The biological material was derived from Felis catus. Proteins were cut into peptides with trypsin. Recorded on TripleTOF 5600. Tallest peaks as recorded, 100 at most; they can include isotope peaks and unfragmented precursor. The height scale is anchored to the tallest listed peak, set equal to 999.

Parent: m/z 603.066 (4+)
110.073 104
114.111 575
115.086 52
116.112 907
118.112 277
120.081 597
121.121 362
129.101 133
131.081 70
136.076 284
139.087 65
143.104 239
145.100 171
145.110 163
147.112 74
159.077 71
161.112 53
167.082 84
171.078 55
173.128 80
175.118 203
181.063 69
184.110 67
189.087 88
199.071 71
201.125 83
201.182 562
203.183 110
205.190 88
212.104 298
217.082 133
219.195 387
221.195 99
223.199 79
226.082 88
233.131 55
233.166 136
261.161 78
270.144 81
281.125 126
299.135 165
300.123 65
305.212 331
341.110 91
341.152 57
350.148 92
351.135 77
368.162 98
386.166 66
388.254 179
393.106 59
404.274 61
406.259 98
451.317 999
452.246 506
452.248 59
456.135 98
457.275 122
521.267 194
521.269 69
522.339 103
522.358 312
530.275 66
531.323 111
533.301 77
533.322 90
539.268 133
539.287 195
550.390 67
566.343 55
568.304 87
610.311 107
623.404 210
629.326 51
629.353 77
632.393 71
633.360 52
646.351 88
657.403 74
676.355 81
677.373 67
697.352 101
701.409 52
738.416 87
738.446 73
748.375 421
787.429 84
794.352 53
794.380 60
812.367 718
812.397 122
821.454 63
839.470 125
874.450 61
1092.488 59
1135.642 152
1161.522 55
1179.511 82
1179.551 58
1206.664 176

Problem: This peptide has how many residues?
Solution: Residue count: 17.

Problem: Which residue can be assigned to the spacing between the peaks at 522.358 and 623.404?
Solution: The difference is 101.046, which corresponds to threonine (T), residue mass 101.048.

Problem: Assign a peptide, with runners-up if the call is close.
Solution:
1. (+304.21)-M(+15.99)SASDPNSSIFLTDTAK(+304.21), confident

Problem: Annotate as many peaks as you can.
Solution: 451.317 y1+ | 522.358 y2+ | 623.404 y3+ | 738.416 y4+ | 839.470 y5+ | 452.248 b1+ | 539.287 b2+ | 610.311 b3+ | 697.352 b4+ | 812.367 b5+ | 821.454 y5-H2O+ | 521.269 b2-H2O+ | 748.375 b5-CH4SO+ | 794.352 b5-H2O+ | 1092.488 b8-H2O+ | 1179.511 b9-H2O+ | 281.125 PNS-H2O internal | 299.135 PNS internal | 386.166 PNSS internal | 305.212 tag ion | 114.111 tag reporter | 116.112 tag reporter | 118.112 tag reporter | 121.121 tag reporter